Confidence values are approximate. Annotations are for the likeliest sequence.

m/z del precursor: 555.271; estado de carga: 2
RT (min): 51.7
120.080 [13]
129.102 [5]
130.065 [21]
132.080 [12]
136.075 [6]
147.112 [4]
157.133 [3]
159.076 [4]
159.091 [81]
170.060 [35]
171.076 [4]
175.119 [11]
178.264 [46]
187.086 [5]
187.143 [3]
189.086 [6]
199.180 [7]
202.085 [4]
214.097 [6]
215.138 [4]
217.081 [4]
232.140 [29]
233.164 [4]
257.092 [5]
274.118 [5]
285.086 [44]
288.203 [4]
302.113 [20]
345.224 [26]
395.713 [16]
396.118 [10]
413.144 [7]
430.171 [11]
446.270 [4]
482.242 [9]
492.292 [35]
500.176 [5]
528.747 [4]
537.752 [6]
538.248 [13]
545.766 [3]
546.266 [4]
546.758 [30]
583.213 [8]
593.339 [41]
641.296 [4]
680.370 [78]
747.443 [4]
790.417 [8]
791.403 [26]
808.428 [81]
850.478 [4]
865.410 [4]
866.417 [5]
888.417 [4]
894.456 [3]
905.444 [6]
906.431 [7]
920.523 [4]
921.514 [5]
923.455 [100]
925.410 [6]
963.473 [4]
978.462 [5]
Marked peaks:
mz,ion
120.080,F immonium
159.091,W immonium
171.076,internal ST-H2O
175.119,y1
189.086,internal ST
232.140,y2
274.118,a2
302.113,b2
345.224,y3
395.713,y7-H2O^2
413.144,b3-NH3
430.171,b3
492.292,y4
500.176,b4-NH3
546.266,prec-H2O^2
546.758,prec-NH3^2
593.339,y5
680.370,y6
790.417,y7-H2O
791.403,y7-NH3
808.428,y7
905.444,y8-H2O
906.431,y8-NH3
923.455,y8
Leading candidate: WDQSTFLGR (50%); or WDQSTFIGR (50%)
The sequence fits with Ile and with Leu.
Precursor neutral mass: 1108.527 Da

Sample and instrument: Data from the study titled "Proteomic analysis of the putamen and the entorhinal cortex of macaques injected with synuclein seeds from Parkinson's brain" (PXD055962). Conditions of this sample: organism: Papio (baboon). Proteolysis: trypsin. Spectra were recorded on Orbitrap Fusion Lumos using HCD fragmentation.